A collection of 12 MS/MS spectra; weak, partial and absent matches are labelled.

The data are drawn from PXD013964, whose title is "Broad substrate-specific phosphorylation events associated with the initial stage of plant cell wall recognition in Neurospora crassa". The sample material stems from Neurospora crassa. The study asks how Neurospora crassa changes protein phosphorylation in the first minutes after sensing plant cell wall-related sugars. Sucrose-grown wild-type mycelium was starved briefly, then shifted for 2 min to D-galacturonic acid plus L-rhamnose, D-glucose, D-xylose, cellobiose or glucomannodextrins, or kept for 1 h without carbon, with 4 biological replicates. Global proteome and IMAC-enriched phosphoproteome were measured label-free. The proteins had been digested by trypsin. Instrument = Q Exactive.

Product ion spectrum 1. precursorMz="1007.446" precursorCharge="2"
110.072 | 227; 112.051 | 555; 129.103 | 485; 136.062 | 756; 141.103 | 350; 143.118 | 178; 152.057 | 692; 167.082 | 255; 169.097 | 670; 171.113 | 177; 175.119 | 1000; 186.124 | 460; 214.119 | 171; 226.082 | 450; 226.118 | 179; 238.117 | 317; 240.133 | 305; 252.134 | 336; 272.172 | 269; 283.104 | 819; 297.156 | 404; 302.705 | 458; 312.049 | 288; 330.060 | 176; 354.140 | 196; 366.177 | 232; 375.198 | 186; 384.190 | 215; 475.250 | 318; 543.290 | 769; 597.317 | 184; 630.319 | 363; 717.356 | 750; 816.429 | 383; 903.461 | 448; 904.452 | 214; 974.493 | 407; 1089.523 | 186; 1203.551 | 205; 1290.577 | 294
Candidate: GLSGLS(ph)QSNDASVSSPAAER as its M+1 isotope
Confidence in the match: 0.70
Lower-ranked matches: GLS(ph)GLSQSNDASVSSPAAER as its M+1 isotope (0.15); GLSGLSQS(ph)NDASVSSPAAER as its M+1 isotope (0.05); GLSGLS(ph)Q(deam)SNDASVSSPAAER (0.05)
Measured neutral mass: 2012.877 Da (M+1 peak)
Peak identities (first sequence): 175.119: y1+, 543.290: y5+, 717.356: y7+, 903.461: y9+, 974.493: y10+, 297.156: b4-H2O+, 816.429: y8+, 630.319: y6+, 240.133: b3-H2O+, 1290.577: y13+, 1203.551: y12+, 1089.523: y11+, 375.198: y3+, 143.118: a2+, 171.113: b2+

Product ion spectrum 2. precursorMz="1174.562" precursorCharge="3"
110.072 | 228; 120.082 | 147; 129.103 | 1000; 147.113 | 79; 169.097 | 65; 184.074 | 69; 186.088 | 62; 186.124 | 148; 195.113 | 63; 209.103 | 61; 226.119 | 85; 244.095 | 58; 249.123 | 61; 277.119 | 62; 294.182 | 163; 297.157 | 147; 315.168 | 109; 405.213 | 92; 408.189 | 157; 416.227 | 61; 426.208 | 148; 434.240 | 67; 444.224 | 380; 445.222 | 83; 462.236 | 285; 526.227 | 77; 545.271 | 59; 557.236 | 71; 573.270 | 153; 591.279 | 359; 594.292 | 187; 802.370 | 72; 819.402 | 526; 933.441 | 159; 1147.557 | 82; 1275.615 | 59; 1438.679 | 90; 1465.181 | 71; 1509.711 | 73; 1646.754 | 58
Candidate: EGKFEPASWDQALTEIAHAYQTLNPQGNEFK as its M+2 isotope
Confidence in the match: 0.70
Lower-ranked matches: EGKFEPASWDQ(deam)ALTEIAHAYQTLNPQGNEFK as its M+1 isotope (0.15)
The extra dalton could be deamidation or an isotope peak.
Measured neutral mass: 3520.664 Da (M+2 peak)
Peak identities (first sequence): 129.103: y1-H2O+, 819.402: y7+, 444.224: b4-H2O+, 591.279: b5+, 462.236: b4+, 110.072: imm(H), 594.292: y5+, 294.182: y2+, 933.441: y8+, 573.270: b5-H2O+, 186.124: int GK, 297.157: b3-H2O+, 120.082: imm(F), 315.168: b3+, 405.213: y3-H2O+, 1438.679: y12+, 226.119: int PQ, 1147.557: y10+, 147.113: y1+, 526.227: int PQGNE, 1509.711: y13+, 802.370: y7-NH3+, 557.236: int PASWD, 1465.181: y26++, 434.240: a4+, 169.097: int PA, 277.119: int FE, 186.088: int QG, 249.123: int FE-CO, 209.103: int AH, 1275.615: y11+, 244.095: int DQ

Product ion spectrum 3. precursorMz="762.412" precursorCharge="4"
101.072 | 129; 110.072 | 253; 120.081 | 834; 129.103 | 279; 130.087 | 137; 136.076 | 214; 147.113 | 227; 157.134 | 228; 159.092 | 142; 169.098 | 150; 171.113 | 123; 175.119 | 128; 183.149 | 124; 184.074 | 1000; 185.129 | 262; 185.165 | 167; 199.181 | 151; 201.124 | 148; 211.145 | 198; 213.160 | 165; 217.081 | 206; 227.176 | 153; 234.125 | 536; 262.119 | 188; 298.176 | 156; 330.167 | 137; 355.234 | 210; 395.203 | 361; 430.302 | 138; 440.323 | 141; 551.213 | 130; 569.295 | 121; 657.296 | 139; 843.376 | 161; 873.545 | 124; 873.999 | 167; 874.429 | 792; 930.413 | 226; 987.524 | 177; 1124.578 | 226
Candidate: GTSELVILAADTQPLSIVLHIPLLC(cam)EDK as its M+1 isotope
Confidence in the match: 0.30
Lower-ranked matches: GTSELVILAADTQ(deam)PLSIVLHIPLLC(cam)EDK (0.25)
The extra dalton could be deamidation or an isotope peak.
Measured neutral mass: 3045.619 Da (M+1 peak)
Peak identities (first sequence): 874.429: y7+, 129.103: y1-H2O+, 110.072: imm(H), 147.113: y1+, 1124.578: y9+, 987.524: y8+, 873.999: y15++, 298.176: int PLS, 330.167: int SEL, 130.087: y1-NH3+, 551.213: y4+, 101.072: imm(Q), 569.295: b6-H2O+

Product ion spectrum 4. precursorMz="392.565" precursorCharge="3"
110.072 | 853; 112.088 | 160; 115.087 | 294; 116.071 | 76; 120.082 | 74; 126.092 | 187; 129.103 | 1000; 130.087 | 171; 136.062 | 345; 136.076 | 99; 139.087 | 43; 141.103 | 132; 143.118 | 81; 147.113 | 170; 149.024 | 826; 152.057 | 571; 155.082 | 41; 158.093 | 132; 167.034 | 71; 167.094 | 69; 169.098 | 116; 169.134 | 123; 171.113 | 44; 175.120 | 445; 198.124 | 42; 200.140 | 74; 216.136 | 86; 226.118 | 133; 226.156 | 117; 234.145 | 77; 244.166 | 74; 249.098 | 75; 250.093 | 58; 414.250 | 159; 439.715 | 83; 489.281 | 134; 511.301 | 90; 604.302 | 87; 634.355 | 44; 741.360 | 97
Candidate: DKPKPPPPAAR as its M+2 isotope
Confidence in the match: 0.70
Measured neutral mass: 1174.673 Da (M+2 peak)
Peak identities: 175.120: y1+, 112.088: imm(R-NH3), 414.250: y4+, 226.118: b2-H2O+, 158.093: y1-NH3+, 511.301: y5+, 216.136: a2+

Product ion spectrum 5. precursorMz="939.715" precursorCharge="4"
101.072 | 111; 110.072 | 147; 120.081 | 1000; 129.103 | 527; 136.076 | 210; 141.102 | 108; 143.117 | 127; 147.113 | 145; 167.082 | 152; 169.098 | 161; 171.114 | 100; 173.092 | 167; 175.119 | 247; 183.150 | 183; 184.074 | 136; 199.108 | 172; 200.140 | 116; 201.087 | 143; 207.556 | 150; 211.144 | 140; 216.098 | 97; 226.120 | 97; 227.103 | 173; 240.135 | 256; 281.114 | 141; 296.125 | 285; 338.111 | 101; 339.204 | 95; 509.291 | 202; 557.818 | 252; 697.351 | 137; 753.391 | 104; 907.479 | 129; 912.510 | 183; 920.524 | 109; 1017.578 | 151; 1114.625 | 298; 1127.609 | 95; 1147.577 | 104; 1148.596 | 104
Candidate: AEEKAPAPLQTNLPEPSFEAEKVLS(ph)APALETGPDK as its M+1 isotope
Confidence in the match: 0.30
Lower-ranked matches: AEEKAPAPLQTNLPEPSFEAEKVLSAPALET(ph)GPDK as its M+1 isotope (0.10); AEEKAPAPLQTN(deam)LPEPSFEAEKVLS(ph)APALETGPDK (0.10)
Measured neutral mass: 3754.831 Da (M+1 peak)
Peak identities (first sequence): 120.081: imm(F), 129.103: y1-H2O+, 240.135: int APA, 173.092: a2+, 147.113: y1+, 201.087: b2+, 697.351: b7+, 101.072: imm(Q), 1147.577: y22-H3PO4++, 753.391: y14++, 339.204: int PLQ

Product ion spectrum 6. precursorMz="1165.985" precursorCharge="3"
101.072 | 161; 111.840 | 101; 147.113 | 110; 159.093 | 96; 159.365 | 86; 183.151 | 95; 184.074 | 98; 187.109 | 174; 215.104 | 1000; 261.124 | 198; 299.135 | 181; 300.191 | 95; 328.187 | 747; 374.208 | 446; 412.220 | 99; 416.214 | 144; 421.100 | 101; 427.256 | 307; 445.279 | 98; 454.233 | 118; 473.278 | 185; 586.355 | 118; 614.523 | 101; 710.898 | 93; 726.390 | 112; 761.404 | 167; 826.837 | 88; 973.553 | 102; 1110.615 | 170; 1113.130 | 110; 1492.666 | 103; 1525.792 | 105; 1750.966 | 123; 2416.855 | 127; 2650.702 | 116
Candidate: DVIVSGTAISSQLPYLVIIDSVIHVLGDISEIK as its M+2 isotope
Confidence in the match: 0.85
Mods: none; Molecular formula: C159H265N37O50; Explained intensity: 64%; Bonds covered: 7 of 32; Measured neutral mass: 3494.933 Da (M+2 peak)
Peak identities: 215.104: b2+, 328.187: b3+, 374.208: int LPY, 427.256: b4+, 261.124: int PY, 473.278: int PYLV, 187.109: a2+, 1110.615: y10+, 761.404: y7+, 101.072: imm(Q), 416.214: int ISSQ, 147.113: y1+, 973.553: y9+, 300.191: a3+

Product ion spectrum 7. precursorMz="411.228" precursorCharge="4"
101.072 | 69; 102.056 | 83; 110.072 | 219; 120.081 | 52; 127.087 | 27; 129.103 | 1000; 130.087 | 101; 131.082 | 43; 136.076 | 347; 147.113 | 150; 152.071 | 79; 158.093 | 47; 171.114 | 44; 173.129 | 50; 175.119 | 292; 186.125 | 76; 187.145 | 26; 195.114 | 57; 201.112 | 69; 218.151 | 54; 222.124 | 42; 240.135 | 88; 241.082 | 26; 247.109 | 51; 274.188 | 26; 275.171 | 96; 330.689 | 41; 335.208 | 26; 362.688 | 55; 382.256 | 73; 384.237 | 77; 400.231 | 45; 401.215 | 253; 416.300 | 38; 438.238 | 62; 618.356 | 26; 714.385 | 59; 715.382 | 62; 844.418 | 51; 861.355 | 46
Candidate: EKLGEIKEEGKPQ(deam)R
Confidence in the match: 0.65
Measured neutral mass: 1640.883 Da
Peak identities: 175.119: y1+, 401.215: y3+, 240.135: b2-H2O+, 102.056: a1+, 201.112: y3++, 715.382: y6+, 844.418: y7+, 158.093: y1-NH3+

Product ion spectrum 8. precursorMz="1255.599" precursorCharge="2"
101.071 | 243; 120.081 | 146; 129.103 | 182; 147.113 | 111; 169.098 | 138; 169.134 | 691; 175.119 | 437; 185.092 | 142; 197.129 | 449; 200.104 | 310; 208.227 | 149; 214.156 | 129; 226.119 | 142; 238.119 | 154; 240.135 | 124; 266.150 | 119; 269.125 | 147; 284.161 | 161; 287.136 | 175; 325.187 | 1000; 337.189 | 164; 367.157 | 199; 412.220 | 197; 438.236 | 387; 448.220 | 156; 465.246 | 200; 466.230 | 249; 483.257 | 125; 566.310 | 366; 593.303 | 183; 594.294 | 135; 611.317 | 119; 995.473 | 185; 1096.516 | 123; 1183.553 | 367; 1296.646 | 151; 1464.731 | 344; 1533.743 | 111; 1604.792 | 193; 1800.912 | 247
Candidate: QASPVQPVAS(ph)PALSTGSGNNPFFR as its M+1 isotope
Confidence in the match: 0.99
Mods: phosphorylation on S10; Molecular formula: C107H166N31O37P; Explained intensity: 81%; Bonds covered: 11 of 23; Measured neutral mass: 2509.183 Da (M+1 peak)
Peak identities: 325.187: int PVQ, 169.134: int PV-CO, 197.129: int PV, 175.119: y1+, 1183.553: y11+, 566.310: y4+, 1464.731: y14+, 200.104: b2+, 466.230: b5-NH3+, 1800.912: y18-H3PO4+, 101.071: a1+, 465.246: b5-H2O+, 412.220: int SPVQ, 1604.792: y16-H3PO4+, 995.473: y9+, 593.303: b6-H2O+, 287.136: b3+, 284.161: int SPV, 1296.646: y12+, 269.125: b3-H2O+, 120.081: imm(F), 226.119: int QP, 185.092: int SP, 169.098: int PA, 594.294: b6-NH3+, 483.257: b5+, 1096.516: y10+, 266.150: int SPV-H2O, 611.317: b6+, 1533.743: y15-H3PO4+

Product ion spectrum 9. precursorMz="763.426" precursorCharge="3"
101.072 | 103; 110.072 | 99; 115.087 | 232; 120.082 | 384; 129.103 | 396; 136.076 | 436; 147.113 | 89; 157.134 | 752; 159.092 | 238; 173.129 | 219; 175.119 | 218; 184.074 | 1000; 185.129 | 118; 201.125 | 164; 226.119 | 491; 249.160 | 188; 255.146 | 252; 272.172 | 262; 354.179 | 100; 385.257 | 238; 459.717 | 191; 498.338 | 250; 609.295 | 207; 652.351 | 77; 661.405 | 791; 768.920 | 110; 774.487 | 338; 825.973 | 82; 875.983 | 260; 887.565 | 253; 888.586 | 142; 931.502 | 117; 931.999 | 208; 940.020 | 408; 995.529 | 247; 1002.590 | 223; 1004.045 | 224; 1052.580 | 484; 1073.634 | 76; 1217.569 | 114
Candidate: AIPQQTLAQELADLIYILPR with a sodium ion in place of a proton (+21.982 Da) (unlocalised)
Confidence in the match: 0.90
Measured neutral mass: 2287.256 Da
Peak identities: 661.405: y5+, 157.134: a2+, 226.119: int PQ, 1052.580: y18++, 136.076: imm(Y), 940.020: y16++, 774.487: y6+, 272.172: y2+, 875.983: y15++, 887.565: y7+, 255.146: y2-NH3+, 498.338: y4+, 995.529: y17-NH3++, 385.257: y3+, 1004.045: y17++, 1002.590: y8+, 175.119: y1+, 931.999: y16-NH3++ 13C, 185.129: b2+, 931.502: y16-NH3++, 768.920: y13++, 101.072: imm(Q), 354.179: int PQQ, 1073.634: y9+

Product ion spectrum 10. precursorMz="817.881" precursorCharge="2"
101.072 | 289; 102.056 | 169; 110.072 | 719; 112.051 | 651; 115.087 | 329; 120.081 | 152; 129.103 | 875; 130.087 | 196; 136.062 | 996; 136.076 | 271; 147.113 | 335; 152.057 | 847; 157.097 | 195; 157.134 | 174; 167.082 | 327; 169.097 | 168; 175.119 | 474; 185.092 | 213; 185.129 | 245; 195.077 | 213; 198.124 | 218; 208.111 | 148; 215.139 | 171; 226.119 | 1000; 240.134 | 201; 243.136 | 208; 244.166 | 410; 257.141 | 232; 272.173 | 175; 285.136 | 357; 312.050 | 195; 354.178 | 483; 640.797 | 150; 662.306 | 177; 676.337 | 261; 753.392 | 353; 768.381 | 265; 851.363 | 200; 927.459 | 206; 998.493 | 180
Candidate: LAVSPLSS(ph)HGGDSAQK as its M+1 isotope
Confidence in the match: 0.10
Lower-ranked matches: LAVSPLS(ph)SHGGDSAQK as its M+1 isotope (0.10); LAVS(ph)PLSSHGGDSAQK as its M+1 isotope (0.05); PAGNEGHQQQSEQPK (0.05)
Measured neutral mass: 1633.747 Da (M+1 peak)
Peak identities (first sequence): 129.103: y1-H2O+, 110.072: imm(H), 147.113: y1+, 101.072: imm(Q), 768.381: prec-H3PO4++, 676.337: y14-H3PO4++, 185.129: b2+, 130.087: y1-NH3+, 662.306: y7+, 157.134: a2+

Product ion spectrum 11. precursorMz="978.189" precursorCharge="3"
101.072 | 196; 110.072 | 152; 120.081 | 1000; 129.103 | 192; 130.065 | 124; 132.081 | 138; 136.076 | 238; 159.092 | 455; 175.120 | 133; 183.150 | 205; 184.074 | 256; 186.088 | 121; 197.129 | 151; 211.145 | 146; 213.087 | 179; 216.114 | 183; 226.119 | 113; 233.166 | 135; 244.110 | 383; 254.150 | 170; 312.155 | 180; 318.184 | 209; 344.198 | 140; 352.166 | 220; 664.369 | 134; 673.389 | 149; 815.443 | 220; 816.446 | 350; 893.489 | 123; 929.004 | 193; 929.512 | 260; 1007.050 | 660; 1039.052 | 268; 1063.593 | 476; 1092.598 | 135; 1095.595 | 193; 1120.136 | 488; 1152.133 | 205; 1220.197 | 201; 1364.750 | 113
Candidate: GGLTTYHGPGQVVLWPILDLISSQHNK as its M+2 isotope
Confidence in the match: 0.40
Lower-ranked matches: GWGQSIIIGVAAAGQEISTRPFM(ox)LVTGR as its M+1 isotope (0.20)
More than one peptide fits the precursor and some of the fragments.
Measured neutral mass: 2931.545 Da (M+2 peak)
Peak identities (first sequence): 1063.593: y19-H2O++, 159.092: imm(W), 136.076: imm(Y), 101.072: imm(Q), 129.103: y1-H2O+, 110.072: imm(H), 1092.598: y20-NH3++, 1364.750: y12+

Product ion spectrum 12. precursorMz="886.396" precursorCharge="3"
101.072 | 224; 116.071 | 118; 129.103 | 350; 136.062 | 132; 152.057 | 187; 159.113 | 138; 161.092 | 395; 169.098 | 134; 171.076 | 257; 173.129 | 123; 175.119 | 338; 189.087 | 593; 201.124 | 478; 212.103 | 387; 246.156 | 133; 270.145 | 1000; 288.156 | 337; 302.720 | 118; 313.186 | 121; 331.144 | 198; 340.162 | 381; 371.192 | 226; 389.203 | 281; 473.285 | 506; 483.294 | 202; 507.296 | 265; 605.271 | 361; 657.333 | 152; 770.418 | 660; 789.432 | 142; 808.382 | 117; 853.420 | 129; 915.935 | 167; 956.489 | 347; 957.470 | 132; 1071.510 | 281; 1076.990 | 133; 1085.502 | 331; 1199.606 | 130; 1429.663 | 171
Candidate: TSVTPNQSQSVDDKDADLS(ph)DNLAR as its M+1 isotope
Confidence in the match: 0.99
Mods: phosphorylation on S19; Molecular formula: C103H171N32O48P; Explained intensity: 70%; Bonds covered: 6 of 23; Measured neutral mass: 2656.166 Da (M+1 peak)
Peak identities: 270.145: b3-H2O+, 770.418: y7-H3PO4+, 189.087: b2+, 473.285: y4+, 201.124: int VT, 161.092: a2+, 212.103: int PN, 340.162: int PNQ, 175.119: y1+, 288.156: b3+, 1085.502: y20-H3PO4++, 1071.510: y10-H3PO4+, 389.203: b4+, 171.076: b2-H2O+, 371.192: b4-H2O+, 101.072: imm(Q), 1429.663: y13-H3PO4+, 915.935: y17-H3PO4++, 657.333: y6-H3PO4+, 246.156: y2+, 1199.606: y11-H3PO4+, 173.129: int VT-CO, 808.382: y15-H3PO4++